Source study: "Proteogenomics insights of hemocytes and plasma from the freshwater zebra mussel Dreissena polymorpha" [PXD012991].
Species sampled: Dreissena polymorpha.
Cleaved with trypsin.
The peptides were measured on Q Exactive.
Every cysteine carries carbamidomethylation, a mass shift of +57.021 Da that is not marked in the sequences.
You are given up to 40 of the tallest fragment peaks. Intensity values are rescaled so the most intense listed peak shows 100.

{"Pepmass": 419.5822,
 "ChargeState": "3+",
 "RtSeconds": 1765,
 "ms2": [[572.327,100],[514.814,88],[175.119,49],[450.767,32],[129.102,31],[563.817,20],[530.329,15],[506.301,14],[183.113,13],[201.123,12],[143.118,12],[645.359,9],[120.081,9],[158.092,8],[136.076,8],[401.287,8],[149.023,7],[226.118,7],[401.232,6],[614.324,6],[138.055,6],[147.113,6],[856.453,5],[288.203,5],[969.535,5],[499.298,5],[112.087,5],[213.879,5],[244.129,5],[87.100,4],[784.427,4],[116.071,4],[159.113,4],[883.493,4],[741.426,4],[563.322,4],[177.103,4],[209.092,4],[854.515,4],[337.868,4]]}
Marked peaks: 112.087 immonium R-NH3, 158.092 y1-NH3, 175.119 y1, 201.123 a2, 244.129 int(DK), 288.203 y2, 401.232 y6²⁺, 401.287 y3, 450.767 y7²⁺, 499.298 int(DKVR), 506.301 y8-NH3²⁺, 514.814 y8²⁺, 530.329 y4, 563.322 y9-H2O²⁺, 563.817 y9-NH3²⁺, 572.327 y9²⁺, 645.359 y5, 784.427 y6-NH3, 856.453 b7, 883.493 y7-NH3, 969.535 b8
Top hit: LDKVRDELIR
Reliability: 0.99
PTMs: none | Matched intensity: 74% | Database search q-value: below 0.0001 | Protein's organism: Dreissena polymorpha | Observed mass: 1255.725 Da | Order not shown by the fragments: none